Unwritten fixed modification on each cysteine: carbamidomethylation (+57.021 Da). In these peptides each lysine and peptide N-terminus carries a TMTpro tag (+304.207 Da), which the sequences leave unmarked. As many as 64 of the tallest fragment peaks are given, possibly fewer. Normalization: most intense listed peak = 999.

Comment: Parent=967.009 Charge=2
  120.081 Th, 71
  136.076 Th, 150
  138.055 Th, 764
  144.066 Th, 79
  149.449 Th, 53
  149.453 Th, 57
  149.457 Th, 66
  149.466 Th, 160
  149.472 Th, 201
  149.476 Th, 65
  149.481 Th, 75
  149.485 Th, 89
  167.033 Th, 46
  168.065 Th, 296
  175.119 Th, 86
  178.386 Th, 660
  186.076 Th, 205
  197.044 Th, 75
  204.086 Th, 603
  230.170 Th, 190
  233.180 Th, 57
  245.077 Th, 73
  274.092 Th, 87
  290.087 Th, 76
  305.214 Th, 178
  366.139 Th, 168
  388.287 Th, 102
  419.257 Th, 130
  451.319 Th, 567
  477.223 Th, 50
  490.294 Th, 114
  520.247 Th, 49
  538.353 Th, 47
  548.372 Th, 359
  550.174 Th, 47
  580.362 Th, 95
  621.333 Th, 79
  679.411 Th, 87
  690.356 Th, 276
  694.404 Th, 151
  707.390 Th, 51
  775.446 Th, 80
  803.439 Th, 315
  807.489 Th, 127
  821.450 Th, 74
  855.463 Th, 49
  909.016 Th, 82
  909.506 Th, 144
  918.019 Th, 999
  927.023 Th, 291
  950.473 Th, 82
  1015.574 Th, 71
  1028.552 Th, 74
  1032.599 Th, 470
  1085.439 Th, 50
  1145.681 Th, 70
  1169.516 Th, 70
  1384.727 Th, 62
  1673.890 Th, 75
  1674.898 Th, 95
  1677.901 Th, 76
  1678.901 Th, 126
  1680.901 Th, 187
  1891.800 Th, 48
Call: NAMS[+79.9663]LPQLNEK (almost certain)
Mods: phosphorylation on S4
Elemental formula: C68[13C]14H140N17[15N]4O27PS
Protein match: Cdc42 effector protein 4 (Cdc42ep4, Q9JM96)
Location: 113-123
Taxon: Mus musculus
Measured neutral mass: 1932.003 Da
Residues the ladder does not order: P6-Q7
Annotation: {"precursor-98(2+)": 918.019, "y1": 451.319, "y6": 1032.599, "b5-98": 803.439, "b4-98": 690.356, "cleaved tag": 305.214, "y3": 694.404, "b1": 419.257, "y4": 807.489, "b2": 490.294, "y2": 580.362, "b3": 621.333, "b7-98": 1028.552, "y6-17": 1015.574, "y7": 1145.681, "b10-98": 1384.727}

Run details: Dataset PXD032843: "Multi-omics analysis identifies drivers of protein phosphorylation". The sample is from Mus musculus. Urea lysis, reduction/alkylation, Lys-C/trypsin digestion, TMT16plex (heart, kidney) or TMT11plex (liver) labelling with pooled reference channel, Fe-NTA phosphopeptide enrichment; nanoLC on Orbitrap Eclipse/Lumos, SPS-MS3, FAIMS. The proteins had been digested by trypsin. Dissociation method: HCD.